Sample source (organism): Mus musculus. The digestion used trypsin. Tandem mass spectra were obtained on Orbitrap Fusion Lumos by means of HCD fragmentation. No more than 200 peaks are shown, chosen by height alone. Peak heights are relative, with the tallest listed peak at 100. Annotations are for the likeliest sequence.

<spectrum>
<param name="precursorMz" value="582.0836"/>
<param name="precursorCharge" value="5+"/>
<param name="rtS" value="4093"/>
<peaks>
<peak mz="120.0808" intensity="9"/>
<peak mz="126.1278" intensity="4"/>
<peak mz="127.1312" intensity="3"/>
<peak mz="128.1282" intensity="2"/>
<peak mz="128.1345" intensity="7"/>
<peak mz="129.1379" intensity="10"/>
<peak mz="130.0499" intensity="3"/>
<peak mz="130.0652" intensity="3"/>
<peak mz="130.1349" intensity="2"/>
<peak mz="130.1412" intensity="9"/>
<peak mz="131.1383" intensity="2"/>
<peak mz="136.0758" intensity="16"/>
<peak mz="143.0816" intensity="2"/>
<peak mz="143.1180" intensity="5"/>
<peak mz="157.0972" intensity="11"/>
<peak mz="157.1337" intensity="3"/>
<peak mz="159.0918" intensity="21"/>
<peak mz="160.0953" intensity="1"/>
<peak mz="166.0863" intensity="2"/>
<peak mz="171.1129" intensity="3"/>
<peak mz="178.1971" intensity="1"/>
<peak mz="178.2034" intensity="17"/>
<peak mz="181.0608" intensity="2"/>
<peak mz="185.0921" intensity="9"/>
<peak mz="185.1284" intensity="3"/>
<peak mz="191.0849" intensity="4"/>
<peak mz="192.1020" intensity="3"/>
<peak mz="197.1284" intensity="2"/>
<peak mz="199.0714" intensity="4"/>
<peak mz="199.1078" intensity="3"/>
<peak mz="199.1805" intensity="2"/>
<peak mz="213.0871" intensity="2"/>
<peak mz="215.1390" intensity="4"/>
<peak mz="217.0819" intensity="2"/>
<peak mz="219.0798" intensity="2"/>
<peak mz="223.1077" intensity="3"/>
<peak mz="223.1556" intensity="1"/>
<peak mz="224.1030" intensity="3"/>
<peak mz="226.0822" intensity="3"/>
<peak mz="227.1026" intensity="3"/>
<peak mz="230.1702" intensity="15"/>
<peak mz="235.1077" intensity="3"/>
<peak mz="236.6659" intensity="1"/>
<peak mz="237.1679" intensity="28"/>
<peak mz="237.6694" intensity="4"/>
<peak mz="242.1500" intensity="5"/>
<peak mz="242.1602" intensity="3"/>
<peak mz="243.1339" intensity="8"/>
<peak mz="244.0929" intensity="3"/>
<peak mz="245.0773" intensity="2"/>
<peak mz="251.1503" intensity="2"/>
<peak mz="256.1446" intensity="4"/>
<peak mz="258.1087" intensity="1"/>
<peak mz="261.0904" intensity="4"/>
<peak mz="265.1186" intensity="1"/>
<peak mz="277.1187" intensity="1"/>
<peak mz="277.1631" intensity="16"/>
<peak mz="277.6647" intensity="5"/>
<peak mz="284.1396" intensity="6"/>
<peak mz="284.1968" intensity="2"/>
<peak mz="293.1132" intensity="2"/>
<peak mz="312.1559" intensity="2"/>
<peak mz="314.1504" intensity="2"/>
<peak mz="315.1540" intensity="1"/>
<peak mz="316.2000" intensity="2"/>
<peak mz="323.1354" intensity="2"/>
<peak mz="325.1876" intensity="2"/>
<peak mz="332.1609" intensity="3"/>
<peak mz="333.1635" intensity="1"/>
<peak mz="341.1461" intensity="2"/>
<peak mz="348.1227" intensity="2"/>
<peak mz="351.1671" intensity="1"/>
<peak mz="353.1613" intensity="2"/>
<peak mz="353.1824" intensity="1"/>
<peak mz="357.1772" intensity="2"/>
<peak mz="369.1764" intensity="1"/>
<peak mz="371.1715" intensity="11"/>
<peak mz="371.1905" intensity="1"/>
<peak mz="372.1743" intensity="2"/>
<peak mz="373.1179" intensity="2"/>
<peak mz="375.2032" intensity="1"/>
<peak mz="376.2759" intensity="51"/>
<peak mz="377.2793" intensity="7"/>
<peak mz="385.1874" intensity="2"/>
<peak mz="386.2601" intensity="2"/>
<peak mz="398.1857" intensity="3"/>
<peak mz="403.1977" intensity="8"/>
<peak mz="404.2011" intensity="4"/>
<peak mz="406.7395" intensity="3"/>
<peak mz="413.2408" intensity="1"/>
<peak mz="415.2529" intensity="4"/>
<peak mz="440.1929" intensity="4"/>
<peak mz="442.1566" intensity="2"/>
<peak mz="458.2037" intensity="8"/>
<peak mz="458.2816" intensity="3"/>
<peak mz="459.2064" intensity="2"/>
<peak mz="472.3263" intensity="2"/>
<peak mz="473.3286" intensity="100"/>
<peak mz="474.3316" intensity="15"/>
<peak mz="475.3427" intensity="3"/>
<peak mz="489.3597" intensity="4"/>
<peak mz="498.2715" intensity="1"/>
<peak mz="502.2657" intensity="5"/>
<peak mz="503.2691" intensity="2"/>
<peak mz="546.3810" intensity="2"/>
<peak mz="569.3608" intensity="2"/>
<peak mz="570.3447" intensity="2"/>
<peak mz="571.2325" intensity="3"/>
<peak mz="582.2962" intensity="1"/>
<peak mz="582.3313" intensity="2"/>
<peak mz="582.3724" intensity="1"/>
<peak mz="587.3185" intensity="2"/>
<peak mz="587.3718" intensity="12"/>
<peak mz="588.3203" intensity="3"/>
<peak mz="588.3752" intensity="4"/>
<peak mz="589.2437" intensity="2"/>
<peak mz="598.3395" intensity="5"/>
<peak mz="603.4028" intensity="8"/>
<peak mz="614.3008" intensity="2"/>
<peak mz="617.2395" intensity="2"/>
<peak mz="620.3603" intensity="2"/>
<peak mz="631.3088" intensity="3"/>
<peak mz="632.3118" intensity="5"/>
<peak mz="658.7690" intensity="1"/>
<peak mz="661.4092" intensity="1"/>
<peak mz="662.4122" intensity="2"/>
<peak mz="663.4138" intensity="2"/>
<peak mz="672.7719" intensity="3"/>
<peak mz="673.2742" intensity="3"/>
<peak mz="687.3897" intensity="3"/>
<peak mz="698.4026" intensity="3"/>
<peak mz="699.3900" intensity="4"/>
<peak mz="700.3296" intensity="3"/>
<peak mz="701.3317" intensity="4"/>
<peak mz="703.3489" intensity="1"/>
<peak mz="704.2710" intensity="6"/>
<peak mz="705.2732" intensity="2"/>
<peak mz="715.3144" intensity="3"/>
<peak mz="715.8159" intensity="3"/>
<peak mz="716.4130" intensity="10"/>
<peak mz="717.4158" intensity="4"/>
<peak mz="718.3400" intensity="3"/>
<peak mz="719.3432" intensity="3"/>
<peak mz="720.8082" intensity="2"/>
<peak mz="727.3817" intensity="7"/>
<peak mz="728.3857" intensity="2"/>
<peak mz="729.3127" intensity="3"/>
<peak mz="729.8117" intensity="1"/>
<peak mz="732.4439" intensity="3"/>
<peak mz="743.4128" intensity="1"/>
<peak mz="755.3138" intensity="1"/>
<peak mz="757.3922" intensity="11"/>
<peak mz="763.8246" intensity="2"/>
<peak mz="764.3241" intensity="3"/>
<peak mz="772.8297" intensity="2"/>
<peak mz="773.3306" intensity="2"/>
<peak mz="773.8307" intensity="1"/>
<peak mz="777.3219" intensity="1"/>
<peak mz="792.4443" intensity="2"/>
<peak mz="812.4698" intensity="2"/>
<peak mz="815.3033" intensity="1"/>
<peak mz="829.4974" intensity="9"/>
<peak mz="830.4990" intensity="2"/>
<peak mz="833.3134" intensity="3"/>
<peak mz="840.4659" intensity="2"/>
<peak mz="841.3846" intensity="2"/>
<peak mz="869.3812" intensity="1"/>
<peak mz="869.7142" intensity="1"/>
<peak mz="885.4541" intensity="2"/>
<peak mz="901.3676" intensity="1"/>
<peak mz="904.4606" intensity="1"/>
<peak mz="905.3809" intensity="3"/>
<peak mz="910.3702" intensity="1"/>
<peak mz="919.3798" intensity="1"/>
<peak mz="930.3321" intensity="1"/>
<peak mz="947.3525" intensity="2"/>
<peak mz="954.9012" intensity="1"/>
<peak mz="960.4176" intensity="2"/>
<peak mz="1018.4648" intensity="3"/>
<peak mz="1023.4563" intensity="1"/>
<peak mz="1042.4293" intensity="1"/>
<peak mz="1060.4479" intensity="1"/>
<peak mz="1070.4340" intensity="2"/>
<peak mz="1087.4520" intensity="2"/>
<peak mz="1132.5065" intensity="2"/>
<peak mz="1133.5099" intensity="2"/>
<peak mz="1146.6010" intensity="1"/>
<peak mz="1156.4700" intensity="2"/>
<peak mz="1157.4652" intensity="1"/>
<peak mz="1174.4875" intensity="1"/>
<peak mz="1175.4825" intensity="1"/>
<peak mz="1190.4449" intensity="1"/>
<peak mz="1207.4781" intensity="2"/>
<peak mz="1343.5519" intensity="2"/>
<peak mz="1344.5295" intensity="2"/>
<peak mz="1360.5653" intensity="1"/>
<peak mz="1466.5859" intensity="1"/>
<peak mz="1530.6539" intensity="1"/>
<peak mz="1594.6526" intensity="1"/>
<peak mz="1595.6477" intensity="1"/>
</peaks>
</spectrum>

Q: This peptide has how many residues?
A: 23 amino acid residues.

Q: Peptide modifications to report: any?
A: Yes (oxidation on M10 and a TMT 6/10/11-plex tag on K23).

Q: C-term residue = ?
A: Lysine, symbol K.

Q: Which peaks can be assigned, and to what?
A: 376.2759 -> y1 +K[TMT6plex]; 473.3286 -> y2 +P; 237.1679 -> y2++; 587.3718 -> y3 +N; 716.4130 -> y4 +E; 829.4974 -> y5 +L; 415.2529 -> y5++; 185.0921 -> b2 +SP; 371.1715 -> b3 +W; 458.2037 -> b4 +S; 589.2437 -> b5 +M; 704.2710 -> b6 +D; 833.3134 -> b7 +E; 947.3525 -> b8 +N; 1060.4479 -> b9 +L; 1207.4781 -> b10 +M[Oxidation]; 1344.5295 -> b11 +H; 672.7719 -> b11++; 729.3127 -> b12++ +I; 772.8297 -> b13++ +S; 569.3608 -> y3-H2O; 570.3447 -> y3-NH3; 698.4026 -> y4-H2O; 699.3900 -> y4-NH3; 812.4698 -> y5-NH3; 406.7395 -> y5-NH3++; 353.1613 -> b3-H2O; 440.1929 -> b4-H2O; 571.2325 -> b5-H2O; 815.3033 -> b7-H2O; 930.3321 -> b8-NH3; 1042.4293 -> b9-H2O; 1190.4449 -> b10-NH3; 763.8246 -> b13-H2O++; 910.3702 -> b15-NH3++; 157.0972 -> a2; 143.1180 -> internal-GI-CO; 171.1129 -> internal-GI; 191.0849 -> internal-SM-CO; 215.1390 -> internal-LE-CO; 217.0819 -> internal-DE-CO; 219.0798 -> internal-SM; 223.1556 -> internal-HI-CO; 226.0822 -> internal-EN-H2O; 242.1500 -> internal-AGI; 243.1339 -> internal-LE; 244.0929 -> internal-EN; 245.0773 -> internal-DE; 251.1503 -> internal-HI; 256.1446 -> internal-PW-CO; 258.1087 -> internal-EAG; 265.1186 -> internal-YE-CO; 284.1396 -> internal-PW; 284.1968 -> internal-GIL; 293.1132 -> internal-YE; 323.1354 -> internal-ENP-H2O; 341.1461 -> internal-ENP; 357.1772 -> internal-ENL; 371.1905 -> internal-EAGI; 398.1857 -> internal-LM[Oxidation]H; 413.2408 -> internal-GILE; 617.2395 -> internal-PWSMD; 136.0758 -> Imm-Y; 159.0918 -> Imm-W; 230.1702 -> cleaved tag; 126.1278 -> reporter ion; 127.1312 -> reporter ion; 128.1282 -> reporter ion; 128.1345 -> reporter ion; 129.1379 -> reporter ion; 130.1349 -> reporter ion; 130.1412 -> reporter ion; 131.1383 -> reporter ion; 160.0953 -> Imm-W isotope; 237.6694 -> y2++ isotope; 372.1743 -> b3 isotope; 377.2793 -> y1 isotope; 459.2064 -> b4 isotope; 474.3316 -> y2 isotope; 588.3752 -> y3 isotope; 673.2742 -> b11++ isotope; 705.2732 -> b6 isotope; 717.4158 -> y4 isotope; 729.8117 -> b12++ isotope; 764.3241 -> b13-H2O++ isotope; 773.3306 -> b13++ isotope; 773.8307 -> b13++ 2nd isotope; 830.4990 -> y5 isotope

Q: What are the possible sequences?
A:
#1 SPWSMDENLM[Oxidation]HISYEAGILENPK[TMT6plex] | 0.95

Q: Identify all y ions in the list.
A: y1, y2, y3, y4 and y5.